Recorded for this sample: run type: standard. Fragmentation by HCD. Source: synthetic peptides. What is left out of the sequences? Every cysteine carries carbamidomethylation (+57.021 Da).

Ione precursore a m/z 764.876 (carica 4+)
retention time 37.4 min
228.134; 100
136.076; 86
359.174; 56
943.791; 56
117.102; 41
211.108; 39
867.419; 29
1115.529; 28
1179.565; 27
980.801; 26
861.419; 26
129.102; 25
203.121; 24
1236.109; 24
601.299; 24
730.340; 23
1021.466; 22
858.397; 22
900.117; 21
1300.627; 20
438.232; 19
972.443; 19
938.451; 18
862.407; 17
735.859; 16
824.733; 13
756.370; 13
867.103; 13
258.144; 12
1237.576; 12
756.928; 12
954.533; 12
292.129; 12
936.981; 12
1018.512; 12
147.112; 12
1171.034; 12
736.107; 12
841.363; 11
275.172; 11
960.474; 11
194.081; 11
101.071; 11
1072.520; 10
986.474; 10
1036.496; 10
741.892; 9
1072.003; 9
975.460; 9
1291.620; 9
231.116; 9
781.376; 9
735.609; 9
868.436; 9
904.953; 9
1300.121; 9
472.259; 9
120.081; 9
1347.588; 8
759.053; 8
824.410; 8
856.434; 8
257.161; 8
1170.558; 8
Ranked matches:
* VQMVQLQSAKPRLDDYYYQEYYQK - confident, 99%
Molecular formula: C139H206N34O42S
Theoretical neutral mass: 3055.4750 Da
Explained intensity: 70%
Backbone bonds with an ion: 19 of 23
Precursor neutral mass: 3055.475 Da
Order taken from the database: P11-D15
Assignments: 101.071 -> immonium Q | 129.102 -> y1-H2O | 136.076 -> immonium Y | 147.112 -> y1 | 203.121 -> MV-CO internal | 211.108 -> b2-NH3 | 228.134 -> b2 | 231.116 -> MV internal | 257.161 -> y2-H2O | 258.144 -> y2-NH3 | 275.172 -> y2 | 292.129 -> YQ internal | 359.174 -> b3 | 438.232 -> y3 | 472.259 -> MVQL internal | 601.299 -> y4 | 730.340 -> y5 | 824.410 -> y19 3+ | 841.363 -> y6-NH3 | 858.397 -> y6 | 867.103 -> y20 3+ | 900.117 -> y21 3+ | 936.981 -> b16 2+ | 943.791 -> y22 3+ | 972.443 -> y14 2+ | 986.474 -> y23 3+ | 1018.512 -> b17 2+ | 1021.466 -> y7 | 1036.496 -> y15 2+ | 1072.003 -> y16 2+ | 1115.529 -> y17 2+ | 1170.558 -> y18-H2O 2+ | 1171.034 -> y18-NH3 2+ | 1179.565 -> y18 2+ | 1236.109 -> y19 2+ | 1291.620 -> y20-NH3 2+ | 1300.121 -> y20 2+ | 1300.627 -> y20 2+ 13C | 1347.588 -> y9